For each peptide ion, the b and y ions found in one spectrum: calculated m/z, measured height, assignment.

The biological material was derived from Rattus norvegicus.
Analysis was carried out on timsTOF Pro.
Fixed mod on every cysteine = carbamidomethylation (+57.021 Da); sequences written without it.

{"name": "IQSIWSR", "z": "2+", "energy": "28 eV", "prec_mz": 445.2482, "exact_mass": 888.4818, "mz_array": [442.266,448.230,561.314,628.345,648.346,776.405], "intensity_array": [40.4,55.9,41.0,30.3,100.0,41.5], "annotation": ["b4","y3","y4","b5","y5","y6"]}

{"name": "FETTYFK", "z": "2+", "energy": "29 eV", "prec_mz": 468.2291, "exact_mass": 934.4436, "mz_array": [277.118,294.181,457.245,558.292,642.277,659.340,788.383], "intensity_array": [14.7,21.3,14.5,10.7,13.2,100.0,44.8], "annotation": ["b2","y2","y3","y4","b5","y5","y6"]}

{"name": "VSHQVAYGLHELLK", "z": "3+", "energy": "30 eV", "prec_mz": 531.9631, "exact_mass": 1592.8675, "mz_array": [393.201,452.225,502.324,551.294,611.304,635.861,639.382,667.846,704.391,747.907,752.466,809.488,972.551], "intensity_array": [91.2,64.0,38.4,100.0,44.8,85.6,52.0,72.8,21.6,80.0,37.6,46.4,41.6], "annotation": ["b7²⁺","b4","y4","b5","b11²⁺","y11²⁺","y5","b12²⁺","y12²⁺","y13²⁺","y6","y7","y8"]}

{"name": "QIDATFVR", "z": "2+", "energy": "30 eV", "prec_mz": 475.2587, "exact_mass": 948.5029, "mz_array": [242.150,421.256,522.303,593.341,708.367,821.452], "intensity_array": [31.3,67.3,72.4,66.4,100.0,17.8], "annotation": ["b2","y3","y4","y5","y6","y7"]}

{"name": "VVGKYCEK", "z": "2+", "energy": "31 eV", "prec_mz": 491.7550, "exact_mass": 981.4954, "mz_array": [436.186,599.249,727.344,784.366,836.397,883.434], "intensity_array": [27.9,26.6,40.3,100.0,37.7,98.0], "annotation": ["y3","y4","y5","y6","b7","y7"]}